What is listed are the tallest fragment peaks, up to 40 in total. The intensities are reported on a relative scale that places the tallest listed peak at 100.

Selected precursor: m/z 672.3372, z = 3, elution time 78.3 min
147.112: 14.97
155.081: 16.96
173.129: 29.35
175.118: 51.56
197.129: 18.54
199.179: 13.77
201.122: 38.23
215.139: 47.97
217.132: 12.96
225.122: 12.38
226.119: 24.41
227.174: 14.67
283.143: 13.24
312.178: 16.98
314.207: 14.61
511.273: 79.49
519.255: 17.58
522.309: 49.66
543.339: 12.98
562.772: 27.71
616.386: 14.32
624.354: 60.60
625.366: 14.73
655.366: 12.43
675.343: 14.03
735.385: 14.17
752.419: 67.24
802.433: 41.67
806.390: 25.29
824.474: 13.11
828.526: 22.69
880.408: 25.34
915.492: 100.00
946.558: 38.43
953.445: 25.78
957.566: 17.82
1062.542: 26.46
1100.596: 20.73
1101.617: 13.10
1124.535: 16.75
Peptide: GAKDFVGMFFYQIAQHR
Confidence: very high
Runners-up: n/a
Modified residues: none
Formula: C94H135N25O23S
Error: +0.7 ppm
Explained intensity: 45%
Taxon: Aspergillus brasiliensis
Measured neutral mass: 2013.990 Da
Interpreted peaks: 175.118 [y1]; 312.178 [y2]; 511.273 [y4]; 519.255 [b5]; 624.354 [y5]; 675.343 [b7]; 735.385 [y6-NH3]; 752.419 [y6]; 806.390 [b8]; 915.492 [y7]; 953.445 [b9]; 1062.542 [y8]

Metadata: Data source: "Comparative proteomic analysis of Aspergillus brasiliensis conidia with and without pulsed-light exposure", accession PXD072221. Sample: Aspergillus brasiliensis CBS 101740. Experimental condition: strain: CBS 101740; material: conidia; treatment: untreated control; dose: 0 J/cm2. Digestion: trypsin. What were the spectra measured on? Q Exactive HF.